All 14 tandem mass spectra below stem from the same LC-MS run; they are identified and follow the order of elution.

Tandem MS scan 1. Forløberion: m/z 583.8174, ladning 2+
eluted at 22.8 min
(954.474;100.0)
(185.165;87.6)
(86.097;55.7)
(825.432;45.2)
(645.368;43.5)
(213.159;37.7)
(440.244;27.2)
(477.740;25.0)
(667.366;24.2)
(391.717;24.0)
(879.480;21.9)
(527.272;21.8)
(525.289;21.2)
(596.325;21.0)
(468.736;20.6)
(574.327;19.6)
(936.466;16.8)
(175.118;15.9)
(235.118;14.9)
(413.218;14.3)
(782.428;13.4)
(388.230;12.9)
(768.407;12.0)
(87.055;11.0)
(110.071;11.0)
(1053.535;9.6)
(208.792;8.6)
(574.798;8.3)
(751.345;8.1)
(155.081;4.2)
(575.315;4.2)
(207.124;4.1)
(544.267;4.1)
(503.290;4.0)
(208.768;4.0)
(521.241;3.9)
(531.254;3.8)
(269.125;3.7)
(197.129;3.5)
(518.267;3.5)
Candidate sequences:
- IVEGTAAHAAAR, 99%
Annotation: 86.097 immonium L/I | 110.071 immonium H | 175.118 y1 | 185.165 a2 | 213.159 b2 | 388.230 y4 | 413.218 y9²⁺ | 468.736 y10-H2O²⁺ | 477.740 y10²⁺ | 518.267 y11-H2O²⁺ | 525.289 y5 | 527.272 y11²⁺ | 596.325 y6 | 667.366 y7 | 768.407 y8 | 825.432 y9 | 936.466 y10-H2O | 954.474 y10 | 1053.535 y11

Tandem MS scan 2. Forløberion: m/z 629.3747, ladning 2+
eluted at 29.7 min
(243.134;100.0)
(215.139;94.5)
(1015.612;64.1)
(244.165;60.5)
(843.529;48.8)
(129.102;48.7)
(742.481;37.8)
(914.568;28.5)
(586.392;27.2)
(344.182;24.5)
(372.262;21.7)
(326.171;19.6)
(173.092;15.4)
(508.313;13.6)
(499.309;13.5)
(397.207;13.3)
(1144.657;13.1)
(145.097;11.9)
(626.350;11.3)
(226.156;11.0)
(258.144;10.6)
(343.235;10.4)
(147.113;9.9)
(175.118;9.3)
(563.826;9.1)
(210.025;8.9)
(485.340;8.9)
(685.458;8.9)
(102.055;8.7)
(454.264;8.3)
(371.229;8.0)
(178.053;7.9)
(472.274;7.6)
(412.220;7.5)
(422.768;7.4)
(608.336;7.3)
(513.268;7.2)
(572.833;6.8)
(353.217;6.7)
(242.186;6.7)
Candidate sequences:
- IETATGVTLKPK, 99%
Annotation: 102.055 immonium E | 129.102 y1-H2O | 145.097 int(TA-CO) | 147.113 y1 | 173.092 int(TA) | 215.139 a2 | 226.156 y2-H2O | 242.186 int(LK) | 243.134 b2 | 244.165 y2 | 258.144 int(TGV) | 326.171 b3-H2O | 343.235 y6²⁺ | 344.182 b3 | 371.229 int(GVTL) | 372.262 y3 | 397.207 b4-H2O | 485.340 y4 | 499.309 y10-H2O²⁺ | 508.313 y10²⁺ | 563.826 y11-H2O²⁺ | 572.833 y11²⁺ | 586.392 y5 | 685.458 y6 | 742.481 y7 | 843.529 y8 | 914.568 y9 | 1015.612 y10 | 1144.657 y11

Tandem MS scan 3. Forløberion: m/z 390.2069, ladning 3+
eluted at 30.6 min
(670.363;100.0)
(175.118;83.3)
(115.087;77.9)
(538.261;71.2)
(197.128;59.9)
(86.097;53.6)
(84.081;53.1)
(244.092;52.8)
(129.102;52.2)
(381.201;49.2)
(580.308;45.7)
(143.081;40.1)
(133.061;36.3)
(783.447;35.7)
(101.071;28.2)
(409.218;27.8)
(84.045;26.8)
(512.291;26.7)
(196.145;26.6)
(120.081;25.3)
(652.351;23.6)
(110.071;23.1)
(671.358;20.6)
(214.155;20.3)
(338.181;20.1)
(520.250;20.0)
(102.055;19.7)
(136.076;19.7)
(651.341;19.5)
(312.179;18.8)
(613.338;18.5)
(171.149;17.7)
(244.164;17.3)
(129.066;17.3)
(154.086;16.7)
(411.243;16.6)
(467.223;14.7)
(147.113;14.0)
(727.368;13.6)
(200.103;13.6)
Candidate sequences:
- AADQIGTTVHR, 99%
Annotation: 84.045 immonium Q-NH3 | 86.097 immonium L/I | 101.071 immonium Q | 110.071 immonium H | 115.087 a2 | 143.081 b2 | 175.118 y1 | 244.092 int(DQ) | 312.179 y2 | 338.181 int(TVH) | 411.243 y3 | 512.291 y4 | 538.261 b6-H2O | 613.338 y5 | 652.351 y6-H2O | 670.363 y6 | 783.447 y7

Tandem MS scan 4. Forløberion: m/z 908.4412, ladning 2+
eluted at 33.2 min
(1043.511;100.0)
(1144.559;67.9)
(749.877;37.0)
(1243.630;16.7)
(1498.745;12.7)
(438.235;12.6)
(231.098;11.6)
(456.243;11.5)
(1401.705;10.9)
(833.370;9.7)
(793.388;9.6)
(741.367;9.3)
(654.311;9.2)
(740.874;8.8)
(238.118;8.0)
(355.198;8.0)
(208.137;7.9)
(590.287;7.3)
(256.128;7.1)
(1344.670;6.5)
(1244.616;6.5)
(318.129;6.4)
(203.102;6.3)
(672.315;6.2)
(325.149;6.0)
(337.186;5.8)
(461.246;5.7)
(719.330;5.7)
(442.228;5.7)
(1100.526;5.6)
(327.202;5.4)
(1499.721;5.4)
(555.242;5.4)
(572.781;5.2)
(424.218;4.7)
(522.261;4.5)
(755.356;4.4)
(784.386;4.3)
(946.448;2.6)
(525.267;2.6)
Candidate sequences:
- TESPGTVTPLNEEGTAGR, 99%
Annotation: 203.102 a2 | 231.098 b2 | 238.118 int(PGT-H2O) | 256.128 int(PGT) | 318.129 b3 | 355.198 int(PGTV) | 456.243 int(PGTVT) | 461.246 y5 | 522.261 y10²⁺ | 555.242 b6-H2O | 572.781 y11²⁺ | 590.287 y6 | 654.311 b7-H2O | 672.315 b7 | 719.330 y7 | 740.874 y15-H2O²⁺ | 741.367 y15-NH3²⁺ | 749.877 y15²⁺ | 755.356 b8-H2O | 784.386 y16-H2O²⁺ | 793.388 y16²⁺ | 833.370 y8 | 946.448 y9 | 1043.511 y10 | 1144.559 y11 | 1243.630 y12 | 1344.670 y13 | 1401.705 y14 | 1498.745 y15

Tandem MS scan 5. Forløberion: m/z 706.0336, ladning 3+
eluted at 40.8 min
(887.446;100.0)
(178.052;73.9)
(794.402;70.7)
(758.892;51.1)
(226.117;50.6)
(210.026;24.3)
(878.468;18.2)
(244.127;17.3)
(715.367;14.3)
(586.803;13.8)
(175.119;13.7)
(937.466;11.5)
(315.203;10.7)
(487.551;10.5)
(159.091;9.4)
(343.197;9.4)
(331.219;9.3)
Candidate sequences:
- GSVVWASSAVPTATAEVGDRR, 90%
Annotation: 159.091 immonium W | 175.119 y1 | 226.117 b3-H2O | 244.127 b3 | 315.203 a4 | 331.219 y2 | 343.197 b4 | 586.803 y11²⁺ | 715.367 y14²⁺ | 758.892 y15²⁺ | 794.402 y16²⁺ | 887.446 y17²⁺

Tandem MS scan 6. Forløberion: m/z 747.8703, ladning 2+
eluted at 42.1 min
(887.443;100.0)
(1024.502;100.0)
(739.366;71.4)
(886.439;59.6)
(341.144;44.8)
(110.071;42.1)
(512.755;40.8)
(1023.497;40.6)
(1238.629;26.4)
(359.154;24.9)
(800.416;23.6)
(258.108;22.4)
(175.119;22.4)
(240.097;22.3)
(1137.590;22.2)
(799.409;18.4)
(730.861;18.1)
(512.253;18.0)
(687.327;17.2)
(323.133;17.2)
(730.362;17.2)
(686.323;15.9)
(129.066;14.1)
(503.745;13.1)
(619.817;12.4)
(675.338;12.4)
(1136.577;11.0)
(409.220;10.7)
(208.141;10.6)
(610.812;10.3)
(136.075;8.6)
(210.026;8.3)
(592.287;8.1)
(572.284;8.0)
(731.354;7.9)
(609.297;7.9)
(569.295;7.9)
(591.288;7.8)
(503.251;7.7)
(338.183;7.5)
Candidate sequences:
- EQTLHSLNYAYR, 99%
Annotation: 110.071 immonium H | 136.075 immonium Y | 175.119 y1 | 240.097 b2-H2O | 258.108 b2 | 338.183 y2 | 341.144 b3-H2O | 359.154 b3 | 409.220 y3 | 503.251 y8-H2O²⁺ | 503.745 y8-NH3²⁺ | 512.253 y8²⁺ | 572.284 y4 | 591.288 b5-H2O | 609.297 b5 | 610.812 y10-NH3²⁺ | 686.323 y5 | 739.366 parent-NH3²⁺ | 799.409 y6 | 886.439 y7 | 1023.497 y8 | 1136.577 y9

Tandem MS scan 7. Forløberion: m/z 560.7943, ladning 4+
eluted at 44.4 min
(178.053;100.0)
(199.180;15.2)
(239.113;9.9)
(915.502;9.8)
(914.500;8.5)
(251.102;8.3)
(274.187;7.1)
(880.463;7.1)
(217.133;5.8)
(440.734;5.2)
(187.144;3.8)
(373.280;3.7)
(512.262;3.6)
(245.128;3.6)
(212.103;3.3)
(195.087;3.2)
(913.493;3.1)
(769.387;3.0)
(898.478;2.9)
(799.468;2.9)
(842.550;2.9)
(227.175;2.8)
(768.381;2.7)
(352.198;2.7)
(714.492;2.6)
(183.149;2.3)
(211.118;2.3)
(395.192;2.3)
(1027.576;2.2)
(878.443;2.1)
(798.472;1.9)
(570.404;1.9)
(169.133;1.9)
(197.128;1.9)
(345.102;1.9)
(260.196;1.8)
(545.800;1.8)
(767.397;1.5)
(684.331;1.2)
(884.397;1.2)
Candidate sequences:
- FGHGLPPAEPFPLPVHTGDVR, 90%
Annotation: 274.187 y2 | 440.734 y8²⁺ | 512.262 b5 | 545.800 y10²⁺ | 684.331 y6 | 880.463 y8

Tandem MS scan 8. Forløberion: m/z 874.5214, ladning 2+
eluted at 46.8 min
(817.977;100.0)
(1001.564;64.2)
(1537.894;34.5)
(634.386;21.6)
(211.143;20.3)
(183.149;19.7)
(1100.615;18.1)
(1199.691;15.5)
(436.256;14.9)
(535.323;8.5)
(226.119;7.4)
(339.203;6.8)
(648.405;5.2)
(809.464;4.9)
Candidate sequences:
- IPPQIVVPIASGSQLTK, 90%
Annotation: 183.149 a2 | 211.143 b2 | 226.119 int(PQ) | 339.203 int(PQI) | 436.256 b4 | 535.323 int(PPQIV) | 648.405 b6 | 809.464 y16-NH3²⁺ | 817.977 y16²⁺ | 1001.564 y10 | 1100.615 y11 | 1199.691 y12 | 1537.894 y15

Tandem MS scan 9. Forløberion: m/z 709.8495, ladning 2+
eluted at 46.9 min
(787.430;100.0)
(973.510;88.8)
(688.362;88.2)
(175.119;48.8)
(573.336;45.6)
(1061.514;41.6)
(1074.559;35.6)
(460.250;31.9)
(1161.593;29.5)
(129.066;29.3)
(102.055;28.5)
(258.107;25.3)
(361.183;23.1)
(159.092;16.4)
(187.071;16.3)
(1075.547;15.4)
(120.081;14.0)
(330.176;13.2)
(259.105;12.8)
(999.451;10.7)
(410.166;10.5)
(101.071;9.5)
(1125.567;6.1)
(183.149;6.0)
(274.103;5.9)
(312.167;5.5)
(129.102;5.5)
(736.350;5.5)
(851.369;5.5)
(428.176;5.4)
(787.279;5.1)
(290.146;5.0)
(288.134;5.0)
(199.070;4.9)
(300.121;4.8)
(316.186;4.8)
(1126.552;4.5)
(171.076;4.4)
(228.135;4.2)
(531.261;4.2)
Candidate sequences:
- AGESTWVDIVADR, 99%
Annotation: 101.071 a2 | 102.055 immonium E | 129.066 b2 | 159.092 immonium W | 175.119 y1 | 187.071 int(GE) | 258.107 b3 | 274.103 int(GES) | 288.134 int(TW) | 290.146 y2 | 361.183 y3 | 428.176 b5-H2O | 460.250 y4 | 573.336 y5 | 688.362 y6 | 787.430 y7 | 973.510 y8 | 1074.559 y9 | 1161.593 y10

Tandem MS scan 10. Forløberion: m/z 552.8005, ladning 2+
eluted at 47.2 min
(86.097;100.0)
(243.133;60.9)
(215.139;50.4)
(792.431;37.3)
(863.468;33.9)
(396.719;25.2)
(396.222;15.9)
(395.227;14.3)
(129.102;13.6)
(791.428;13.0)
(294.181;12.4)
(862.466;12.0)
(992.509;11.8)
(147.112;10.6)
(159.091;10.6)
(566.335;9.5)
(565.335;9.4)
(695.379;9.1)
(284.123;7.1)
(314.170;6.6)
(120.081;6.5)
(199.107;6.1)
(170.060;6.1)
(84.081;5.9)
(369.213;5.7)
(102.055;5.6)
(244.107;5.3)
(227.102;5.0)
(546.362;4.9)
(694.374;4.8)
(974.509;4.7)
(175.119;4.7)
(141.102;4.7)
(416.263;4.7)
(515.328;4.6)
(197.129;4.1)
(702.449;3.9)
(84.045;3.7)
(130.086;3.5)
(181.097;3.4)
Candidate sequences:
- IEAPEGITFK, 99%
Annotation: 84.045 immonium E-H2O | 84.081 immonium K-NH3 | 86.097 immonium L/I | 102.055 immonium E | 120.081 immonium F | 129.102 y1-H2O | 130.086 y1-NH3 | 147.112 y1 | 199.107 int(PE-CO) | 215.139 a2 | 227.102 int(PE) | 243.133 b2 | 284.123 int(PEG) | 294.181 y2 | 314.170 b3 | 395.227 y3 | 565.335 y5 | 694.374 y6 | 791.428 y7 | 862.466 y8

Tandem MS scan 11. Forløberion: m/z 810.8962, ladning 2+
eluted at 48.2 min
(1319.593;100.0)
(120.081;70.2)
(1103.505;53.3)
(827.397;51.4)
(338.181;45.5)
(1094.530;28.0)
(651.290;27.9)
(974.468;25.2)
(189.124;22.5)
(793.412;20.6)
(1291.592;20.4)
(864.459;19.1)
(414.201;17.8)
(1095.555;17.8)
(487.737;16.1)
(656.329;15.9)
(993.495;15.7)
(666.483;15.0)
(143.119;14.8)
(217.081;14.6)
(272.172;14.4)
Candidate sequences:
- QRLEEGNFESELGL, 90%
Annotation: 120.081 immonium F | 189.124 y2 | 217.081 int(ES) | 414.201 b7²⁺ | 487.737 b8²⁺ | 651.290 b11-H2O²⁺ | 656.329 b5 | 827.397 b7 | 974.468 b8 | 1103.505 b9 | 1291.592 a11 | 1319.593 b11

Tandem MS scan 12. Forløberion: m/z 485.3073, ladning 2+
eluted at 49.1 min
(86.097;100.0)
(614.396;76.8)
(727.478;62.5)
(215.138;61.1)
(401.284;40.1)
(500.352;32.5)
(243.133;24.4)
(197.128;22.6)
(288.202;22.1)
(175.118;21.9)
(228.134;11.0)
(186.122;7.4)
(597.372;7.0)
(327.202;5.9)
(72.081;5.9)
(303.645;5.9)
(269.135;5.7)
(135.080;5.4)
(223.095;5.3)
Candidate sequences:
- ELLNVLLR, 99%
Annotation: 72.081 immonium V | 86.097 immonium L/I | 175.118 y1 | 215.138 a2 | 228.134 int(LN) | 243.133 b2 | 288.202 y2 | 327.202 int(LNV) | 401.284 y3 | 500.352 y4 | 597.372 y5-NH3 | 614.396 y5 | 727.478 y6

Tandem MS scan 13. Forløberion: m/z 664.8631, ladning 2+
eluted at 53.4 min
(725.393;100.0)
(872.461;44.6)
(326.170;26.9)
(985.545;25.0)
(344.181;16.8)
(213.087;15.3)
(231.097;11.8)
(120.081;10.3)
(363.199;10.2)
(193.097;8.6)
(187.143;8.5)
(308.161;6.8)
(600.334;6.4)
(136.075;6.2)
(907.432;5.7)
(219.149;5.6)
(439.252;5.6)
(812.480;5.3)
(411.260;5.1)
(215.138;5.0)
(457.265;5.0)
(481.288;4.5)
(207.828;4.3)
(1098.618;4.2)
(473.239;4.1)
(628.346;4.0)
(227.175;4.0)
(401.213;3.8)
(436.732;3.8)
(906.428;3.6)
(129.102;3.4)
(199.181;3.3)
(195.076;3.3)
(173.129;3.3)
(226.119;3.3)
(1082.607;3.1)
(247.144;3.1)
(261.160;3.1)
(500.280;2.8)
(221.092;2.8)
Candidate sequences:
- ETILFPQVRPE, 99%
Annotation: 120.081 immonium F | 187.143 int(TI-CO) | 199.181 int(IL-CO) | 213.087 b2-H2O | 215.138 int(TI) | 226.119 int(PQ) | 227.175 int(IL) | 231.097 b2 | 261.160 int(LF) | 326.170 b3-H2O | 344.181 b3 | 363.199 y6²⁺ | 401.213 y3 | 436.732 y7²⁺ | 439.252 b4-H2O | 457.265 b4 | 481.288 int(PQVR) | 500.280 y4 | 600.334 y10²⁺ | 628.346 y5 | 725.393 y6 | 872.461 y7 | 985.545 y8 | 1098.618 y9

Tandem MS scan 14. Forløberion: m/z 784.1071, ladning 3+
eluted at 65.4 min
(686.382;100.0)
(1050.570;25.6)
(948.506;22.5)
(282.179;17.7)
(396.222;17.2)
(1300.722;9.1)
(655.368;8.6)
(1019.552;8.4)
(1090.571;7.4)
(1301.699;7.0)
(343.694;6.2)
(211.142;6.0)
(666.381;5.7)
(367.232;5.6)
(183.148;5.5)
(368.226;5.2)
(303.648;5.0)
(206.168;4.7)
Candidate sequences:
- ELGIELPGVAAPLAAYVPAVQSGK, 90%
Annotation: 183.148 int(LP-CO) | 211.142 int(LP) | 282.179 int(APL) | 343.694 y7²⁺ | 367.232 int(LPGV) | 396.222 int(PAVQ) | 655.368 b6 | 686.382 y7 | 948.506 y9 | 1019.552 y10 | 1050.570 b11 | 1090.571 y11 | 1300.722 y13

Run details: Sample source (organism): Amycolatopsis mediterranei S699. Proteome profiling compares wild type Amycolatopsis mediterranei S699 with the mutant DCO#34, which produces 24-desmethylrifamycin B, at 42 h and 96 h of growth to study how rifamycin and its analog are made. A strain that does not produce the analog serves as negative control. Cells lysed in SDS/DTT buffer with heat-freeze cycles and bead beating, acetone/TCA precipitation, trypsin digestion (in-solution or in-gel), nanoLC C18 reversed-phase with data-dependent MS/MS on an Orbitrap. Experimental condition: material: cells. Enzymatic digestion was performed using trypsin. Data acquired on Q Exactive.